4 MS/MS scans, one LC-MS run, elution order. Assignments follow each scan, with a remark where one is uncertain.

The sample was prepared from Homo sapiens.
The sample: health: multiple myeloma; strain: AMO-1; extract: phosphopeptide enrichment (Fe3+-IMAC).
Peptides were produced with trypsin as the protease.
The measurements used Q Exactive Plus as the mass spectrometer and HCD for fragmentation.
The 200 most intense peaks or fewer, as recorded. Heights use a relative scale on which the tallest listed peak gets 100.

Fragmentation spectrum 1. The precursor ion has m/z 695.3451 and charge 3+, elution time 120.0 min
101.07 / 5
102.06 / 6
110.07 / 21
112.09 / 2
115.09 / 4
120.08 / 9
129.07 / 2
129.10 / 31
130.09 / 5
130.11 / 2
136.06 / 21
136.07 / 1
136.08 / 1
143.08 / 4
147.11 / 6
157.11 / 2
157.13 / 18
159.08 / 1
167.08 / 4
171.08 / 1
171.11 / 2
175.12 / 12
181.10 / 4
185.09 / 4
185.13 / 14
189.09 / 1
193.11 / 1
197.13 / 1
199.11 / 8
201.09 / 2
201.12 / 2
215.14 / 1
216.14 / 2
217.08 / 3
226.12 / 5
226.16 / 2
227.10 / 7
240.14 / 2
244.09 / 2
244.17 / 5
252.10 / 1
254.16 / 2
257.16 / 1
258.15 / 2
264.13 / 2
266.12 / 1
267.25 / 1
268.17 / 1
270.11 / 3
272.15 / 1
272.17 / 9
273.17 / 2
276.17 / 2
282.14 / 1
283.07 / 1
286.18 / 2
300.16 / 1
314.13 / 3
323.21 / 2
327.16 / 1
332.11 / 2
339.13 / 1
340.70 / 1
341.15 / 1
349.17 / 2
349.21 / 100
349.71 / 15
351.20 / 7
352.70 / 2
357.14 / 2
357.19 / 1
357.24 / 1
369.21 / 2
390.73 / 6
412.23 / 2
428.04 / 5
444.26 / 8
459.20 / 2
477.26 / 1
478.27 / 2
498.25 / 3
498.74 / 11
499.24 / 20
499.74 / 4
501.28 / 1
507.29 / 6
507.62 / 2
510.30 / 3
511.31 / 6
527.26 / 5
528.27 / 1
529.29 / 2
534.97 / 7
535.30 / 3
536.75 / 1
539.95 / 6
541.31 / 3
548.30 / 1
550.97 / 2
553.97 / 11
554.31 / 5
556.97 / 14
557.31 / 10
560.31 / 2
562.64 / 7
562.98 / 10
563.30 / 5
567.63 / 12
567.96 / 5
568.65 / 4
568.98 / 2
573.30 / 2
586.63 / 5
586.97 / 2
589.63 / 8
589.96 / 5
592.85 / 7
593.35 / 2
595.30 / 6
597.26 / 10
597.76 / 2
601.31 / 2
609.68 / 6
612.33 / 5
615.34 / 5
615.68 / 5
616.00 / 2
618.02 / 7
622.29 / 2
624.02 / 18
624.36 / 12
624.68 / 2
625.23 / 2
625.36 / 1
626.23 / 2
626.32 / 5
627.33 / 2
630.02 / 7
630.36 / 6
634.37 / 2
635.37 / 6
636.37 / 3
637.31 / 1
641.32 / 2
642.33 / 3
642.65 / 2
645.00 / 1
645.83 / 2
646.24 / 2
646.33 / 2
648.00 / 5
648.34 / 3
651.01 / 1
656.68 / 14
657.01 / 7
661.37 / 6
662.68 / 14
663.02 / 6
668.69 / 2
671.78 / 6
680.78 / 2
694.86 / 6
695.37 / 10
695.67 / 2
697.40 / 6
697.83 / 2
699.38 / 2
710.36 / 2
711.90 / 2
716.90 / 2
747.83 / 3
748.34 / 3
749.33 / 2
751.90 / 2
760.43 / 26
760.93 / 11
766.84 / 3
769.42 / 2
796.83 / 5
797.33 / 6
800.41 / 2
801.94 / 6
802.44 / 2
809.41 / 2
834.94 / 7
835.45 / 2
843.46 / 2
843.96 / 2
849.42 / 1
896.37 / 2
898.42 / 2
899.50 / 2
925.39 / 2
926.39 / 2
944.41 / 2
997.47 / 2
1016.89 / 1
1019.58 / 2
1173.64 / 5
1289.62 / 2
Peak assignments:
imm. H: 110.07
imm. R-NH3: 112.09
imm. Y: 136.08
y1-H2O: 157.11
a2: 157.13
y1: 175.12
b2: 185.13
b3-H2O: 268.17
y2: 276.17
b3: 286.18
y6-NH3++: 340.70
y6++: 349.21
y6++ iso1: 349.71
b4-H3PO4: 369.21
y7-H3PO4++: 390.73
y4: 444.26
y9-H3PO4++: 511.31
y9++: 560.31
y10-H3PO4++: 592.85
y10-H3PO4++ iso1: 593.35
b10-NH3++: 595.30
int(PTHYK): 627.33
y11-H3PO4++: 661.37
prec-H3PO4+++: 662.68
prec-H3PO4+++ iso1: 663.02
y6: 697.40
y11++: 710.36
y12-H3PO4++: 711.90
y13-H3PO4++: 760.43
y13-H3PO4++ iso1: 760.93
y13-H2O++: 800.41
y13++: 809.41
b11-H3PO4: 1289.62
Leading candidate: ALTT(+79.97)PTHYKLT(+79.97)PRPATR
Est. probability: 0.80
Could also be: ALT(+79.97)TPTHYKLT(+79.97)PRPATR (confidence 0.20)
Localization is not certain.
Protein match: Nuclear pore complex protein Nup98-Nup96 (NUP98, P52948)

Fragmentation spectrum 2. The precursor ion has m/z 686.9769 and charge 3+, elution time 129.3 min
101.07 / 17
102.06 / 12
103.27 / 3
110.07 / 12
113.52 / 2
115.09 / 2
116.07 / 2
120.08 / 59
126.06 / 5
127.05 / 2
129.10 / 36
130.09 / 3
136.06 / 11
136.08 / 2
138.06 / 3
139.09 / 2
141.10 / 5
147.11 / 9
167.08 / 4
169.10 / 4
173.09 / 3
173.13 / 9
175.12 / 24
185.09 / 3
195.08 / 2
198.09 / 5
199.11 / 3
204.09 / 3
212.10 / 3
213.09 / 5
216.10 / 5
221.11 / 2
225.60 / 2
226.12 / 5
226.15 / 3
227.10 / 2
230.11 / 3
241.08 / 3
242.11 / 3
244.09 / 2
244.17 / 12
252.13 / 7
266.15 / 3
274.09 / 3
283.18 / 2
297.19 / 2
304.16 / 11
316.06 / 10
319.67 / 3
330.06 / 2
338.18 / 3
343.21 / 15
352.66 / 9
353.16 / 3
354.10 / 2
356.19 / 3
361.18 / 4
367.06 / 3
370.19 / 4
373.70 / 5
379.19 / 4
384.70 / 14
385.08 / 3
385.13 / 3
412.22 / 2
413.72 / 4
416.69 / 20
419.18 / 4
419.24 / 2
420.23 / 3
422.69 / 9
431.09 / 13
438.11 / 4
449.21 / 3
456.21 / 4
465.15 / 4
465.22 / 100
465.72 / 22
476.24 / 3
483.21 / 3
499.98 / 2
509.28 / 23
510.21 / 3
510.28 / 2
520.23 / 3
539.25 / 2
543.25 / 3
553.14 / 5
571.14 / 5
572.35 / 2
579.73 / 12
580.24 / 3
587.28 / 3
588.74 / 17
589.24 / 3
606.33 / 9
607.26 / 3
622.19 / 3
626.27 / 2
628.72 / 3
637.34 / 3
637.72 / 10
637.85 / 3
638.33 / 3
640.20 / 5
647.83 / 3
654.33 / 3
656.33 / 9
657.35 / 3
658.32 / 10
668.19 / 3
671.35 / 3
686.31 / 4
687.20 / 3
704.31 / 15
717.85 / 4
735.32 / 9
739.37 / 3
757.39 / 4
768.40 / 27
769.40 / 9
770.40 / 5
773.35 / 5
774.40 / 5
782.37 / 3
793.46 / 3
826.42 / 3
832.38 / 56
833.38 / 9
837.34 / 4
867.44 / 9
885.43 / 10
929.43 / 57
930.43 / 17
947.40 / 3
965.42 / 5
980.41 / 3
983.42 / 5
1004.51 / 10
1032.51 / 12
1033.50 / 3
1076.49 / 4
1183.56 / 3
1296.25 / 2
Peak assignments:
imm. Q: 101.07
a1: 102.06
imm. F: 120.08
int(PS-H2O): 167.08
y1: 175.12
int(PS): 185.09
int(SQ-H2O): 198.09
int(TQ-H2O): 212.10
int(SQ): 216.10
int(TQ): 230.11
y2: 304.16
b7-H3PO4++: 379.19
y7++: 416.69
b7-H2O++: 419.18
y8++: 465.22
y8++ iso1: 465.72
b8-H2O++: 483.21
y4: 520.23
b5-H3PO4: 543.25
int(PPSQSE): 626.27
b6-H3PO4: 656.33
y6: 735.32
b7-H3PO4: 757.39
y7: 832.38
y7 iso1: 833.38
b7-H2O: 837.34
b8-H3PO4: 885.43
y8: 929.43
y8 iso1: 930.43
b8-H2O: 965.42
b8: 983.42
b9-H3PO4: 1032.51
b9-H3PO4 iso1: 1033.50
y9: 1076.49
Leading candidate: ERTSS(+79.97)LTQFPPSQSEER
Est. probability: 0.45
Could also be: ERTS(+79.97)SLTQFPPSQSEER (confidence 0.30); ERT(+79.97)SSLTQFPPSQSEER (confidence 0.10); ERTSSLT(+79.97)QFPPSQSEER (confidence 0.10)
Localization is not certain.
Protein match: Ran-binding protein 3 (RANBP3, Q9H6Z4)

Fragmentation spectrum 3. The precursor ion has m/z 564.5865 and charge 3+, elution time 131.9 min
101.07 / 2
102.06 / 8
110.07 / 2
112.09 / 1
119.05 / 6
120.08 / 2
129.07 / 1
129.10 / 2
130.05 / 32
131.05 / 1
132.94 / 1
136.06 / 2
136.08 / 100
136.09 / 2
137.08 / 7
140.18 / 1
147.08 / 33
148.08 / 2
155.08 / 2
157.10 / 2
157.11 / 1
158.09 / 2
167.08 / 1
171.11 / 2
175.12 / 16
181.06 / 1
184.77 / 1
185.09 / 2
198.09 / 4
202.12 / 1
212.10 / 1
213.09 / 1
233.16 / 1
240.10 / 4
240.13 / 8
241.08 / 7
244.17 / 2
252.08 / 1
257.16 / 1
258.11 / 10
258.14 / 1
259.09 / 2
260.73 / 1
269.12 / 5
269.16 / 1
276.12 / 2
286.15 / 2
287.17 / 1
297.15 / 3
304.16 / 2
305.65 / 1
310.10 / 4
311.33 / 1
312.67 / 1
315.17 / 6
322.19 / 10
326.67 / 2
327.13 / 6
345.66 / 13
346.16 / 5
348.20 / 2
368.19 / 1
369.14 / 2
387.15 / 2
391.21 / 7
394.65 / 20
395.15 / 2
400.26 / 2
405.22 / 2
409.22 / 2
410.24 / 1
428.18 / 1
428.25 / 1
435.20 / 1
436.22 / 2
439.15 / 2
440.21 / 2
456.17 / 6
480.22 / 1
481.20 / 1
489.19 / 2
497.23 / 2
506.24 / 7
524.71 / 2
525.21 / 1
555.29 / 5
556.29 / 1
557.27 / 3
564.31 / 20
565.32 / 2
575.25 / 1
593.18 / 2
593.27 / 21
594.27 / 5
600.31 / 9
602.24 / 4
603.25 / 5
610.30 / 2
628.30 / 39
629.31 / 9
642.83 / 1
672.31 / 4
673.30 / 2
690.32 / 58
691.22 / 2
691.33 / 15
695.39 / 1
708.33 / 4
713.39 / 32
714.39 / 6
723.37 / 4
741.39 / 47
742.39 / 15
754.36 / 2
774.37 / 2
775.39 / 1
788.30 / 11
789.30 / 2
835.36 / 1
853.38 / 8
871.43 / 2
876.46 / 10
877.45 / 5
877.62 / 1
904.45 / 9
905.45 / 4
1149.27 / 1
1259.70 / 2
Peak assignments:
a1: 102.06
imm. R-NH3: 112.09
imm. F: 120.08
imm. Y: 136.08
imm. Y iso1: 137.08
int(PS-CO): 157.10
y1-H2O: 157.11
y1-NH3: 158.09
int(PS-H2O): 167.08
y1: 175.12
int(PS): 185.09
b2-NH3: 269.12
b2: 286.15
b6-H2O++: 305.65
y2: 322.19
y6-H3PO4++: 345.66
y6-H3PO4++ iso1: 346.16
y3-H3PO4: 391.21
y6++: 394.65
y6++ iso1: 395.15
y3: 489.19
y4-H3PO4: 506.24
b5: 557.27
y5-H3PO4: 593.27
y5-H3PO4 iso1: 594.27
a6: 600.31
y10-NH3++: 603.25
b6: 628.30
b6 iso1: 629.31
y6-H3PO4: 690.32
a7: 713.39
a7 iso1: 714.39
b7-H2O: 723.37
b7: 741.39
b7 iso1: 742.39
y6: 788.30
y6 iso1: 789.30
y7-H3PO4: 853.38
a8: 876.46
b8: 904.45
b8 iso1: 905.45
Leading candidate: ERPSSAIYPSDS(+79.97)FR
Est. probability: 0.80
Could also be: ERPSSAIYPS(+79.97)DSFR (confidence 0.15)
Localization is not certain.
Protein match: Rho guanine nucleotide exchange factor 2 (ARHGEF2, Q92974)

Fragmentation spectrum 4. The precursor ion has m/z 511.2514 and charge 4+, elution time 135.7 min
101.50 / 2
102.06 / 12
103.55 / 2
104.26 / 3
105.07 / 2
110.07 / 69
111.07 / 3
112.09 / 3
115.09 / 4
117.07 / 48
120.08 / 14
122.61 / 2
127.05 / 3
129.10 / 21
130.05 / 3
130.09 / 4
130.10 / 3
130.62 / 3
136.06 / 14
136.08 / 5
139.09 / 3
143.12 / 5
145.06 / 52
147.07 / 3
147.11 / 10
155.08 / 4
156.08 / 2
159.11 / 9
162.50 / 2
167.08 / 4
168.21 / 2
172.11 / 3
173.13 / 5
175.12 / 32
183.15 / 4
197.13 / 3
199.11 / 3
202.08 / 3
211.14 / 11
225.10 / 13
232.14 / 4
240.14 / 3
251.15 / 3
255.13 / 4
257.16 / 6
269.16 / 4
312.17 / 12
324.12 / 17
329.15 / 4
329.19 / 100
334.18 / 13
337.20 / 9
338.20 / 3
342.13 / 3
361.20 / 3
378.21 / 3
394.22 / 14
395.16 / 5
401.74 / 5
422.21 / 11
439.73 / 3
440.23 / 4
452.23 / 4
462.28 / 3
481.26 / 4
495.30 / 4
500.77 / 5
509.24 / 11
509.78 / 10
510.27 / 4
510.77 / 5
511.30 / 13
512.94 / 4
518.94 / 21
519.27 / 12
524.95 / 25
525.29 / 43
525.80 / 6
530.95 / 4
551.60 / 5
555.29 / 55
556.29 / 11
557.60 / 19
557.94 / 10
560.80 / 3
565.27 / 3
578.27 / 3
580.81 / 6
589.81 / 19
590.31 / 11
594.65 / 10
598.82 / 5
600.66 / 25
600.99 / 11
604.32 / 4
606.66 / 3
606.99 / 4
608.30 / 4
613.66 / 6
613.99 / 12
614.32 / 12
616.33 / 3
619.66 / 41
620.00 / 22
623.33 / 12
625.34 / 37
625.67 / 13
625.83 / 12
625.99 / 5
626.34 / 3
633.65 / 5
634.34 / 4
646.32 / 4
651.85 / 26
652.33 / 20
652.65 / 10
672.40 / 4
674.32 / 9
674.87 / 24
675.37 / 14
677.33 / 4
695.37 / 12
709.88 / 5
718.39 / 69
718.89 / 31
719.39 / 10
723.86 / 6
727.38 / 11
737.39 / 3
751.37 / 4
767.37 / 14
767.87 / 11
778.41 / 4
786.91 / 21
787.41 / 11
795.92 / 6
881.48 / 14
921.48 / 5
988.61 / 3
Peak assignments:
imm. E: 102.06
imm. H: 110.07
imm. H iso1: 111.07
imm. R-NH3: 112.09
a2: 117.07
b2-H2O: 127.05
b2: 145.06
int(PG): 155.08
y1: 175.12
b3: 202.08
int(HS): 225.10
y2: 232.14
int(LH): 251.15
b6++: 255.13
y3-NH3: 312.17
y3: 329.19
y4-H2O: 440.23
b6: 509.24
y10-H3PO4++: 525.29
y10-H3PO4++ iso1: 525.80
y5: 555.29
y5 iso1: 556.29
y15+++: 557.60
y10-H2O++: 565.27
b7-H2O: 578.27
y11-H3PO4++: 589.81
y11-H3PO4++ iso1: 590.31
b13++: 604.32
y12-H3PO4++: 625.34
b14-H2O++: 651.85
y19+++: 652.33
y12++: 674.32
y13-H3PO4++: 674.87
b8-H2O: 677.33
b15-H3PO4++: 695.37
y14-H3PO4++: 718.39
y14-H3PO4++ iso1: 718.89
y14-H3PO4++ iso2: 719.39
y13++: 723.86
y7-H3PO4: 737.39
y14++: 767.37
y14++ iso1: 767.87
y15-H3PO4++: 786.91
y15-H3PO4++ iso1: 787.41
Leading candidate: SGGGLHSVAEGVRLS(+79.97)PEPGR
Est. probability: 0.99
Modified residues: phosphorylation on S15
Share of listed intensity explained: 55%
Protein match: Box C/D snoRNA protein 1 (ZNHIT6, Q9NWK9)
Residues the ladder does not order: G4-L5, A9-R13, L14-S15, P16-E17